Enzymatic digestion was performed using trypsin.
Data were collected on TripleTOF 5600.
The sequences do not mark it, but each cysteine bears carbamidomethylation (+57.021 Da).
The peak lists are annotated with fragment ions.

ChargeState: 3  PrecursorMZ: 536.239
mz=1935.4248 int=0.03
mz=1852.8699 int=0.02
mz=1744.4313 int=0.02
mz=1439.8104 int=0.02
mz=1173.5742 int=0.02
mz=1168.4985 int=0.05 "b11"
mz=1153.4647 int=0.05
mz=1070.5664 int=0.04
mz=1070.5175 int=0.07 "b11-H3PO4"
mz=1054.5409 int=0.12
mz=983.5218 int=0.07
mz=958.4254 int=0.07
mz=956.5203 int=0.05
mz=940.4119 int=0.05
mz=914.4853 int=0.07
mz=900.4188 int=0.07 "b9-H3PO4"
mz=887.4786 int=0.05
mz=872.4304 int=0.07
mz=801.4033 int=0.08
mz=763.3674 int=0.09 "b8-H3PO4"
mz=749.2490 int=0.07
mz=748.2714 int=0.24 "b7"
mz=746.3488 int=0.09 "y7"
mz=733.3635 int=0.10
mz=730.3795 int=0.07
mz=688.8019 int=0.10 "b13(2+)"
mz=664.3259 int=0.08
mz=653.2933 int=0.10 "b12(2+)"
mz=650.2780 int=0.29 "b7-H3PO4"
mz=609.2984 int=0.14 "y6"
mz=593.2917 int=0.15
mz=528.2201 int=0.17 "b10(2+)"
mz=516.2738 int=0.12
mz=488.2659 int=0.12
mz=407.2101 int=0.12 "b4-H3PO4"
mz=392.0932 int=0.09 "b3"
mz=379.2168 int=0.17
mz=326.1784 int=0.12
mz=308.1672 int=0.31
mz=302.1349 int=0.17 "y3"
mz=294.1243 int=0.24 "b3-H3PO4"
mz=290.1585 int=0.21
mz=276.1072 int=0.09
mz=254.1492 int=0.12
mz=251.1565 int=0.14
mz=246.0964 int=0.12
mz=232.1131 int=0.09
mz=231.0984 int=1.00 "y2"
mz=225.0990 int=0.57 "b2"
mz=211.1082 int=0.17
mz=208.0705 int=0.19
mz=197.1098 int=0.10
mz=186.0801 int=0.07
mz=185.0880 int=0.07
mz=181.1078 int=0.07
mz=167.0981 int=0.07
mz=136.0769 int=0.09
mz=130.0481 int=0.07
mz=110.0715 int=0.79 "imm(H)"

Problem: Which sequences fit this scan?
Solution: SHS[Phospho]IAGDLHGIHAPD, 99%

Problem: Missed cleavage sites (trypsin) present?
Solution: No.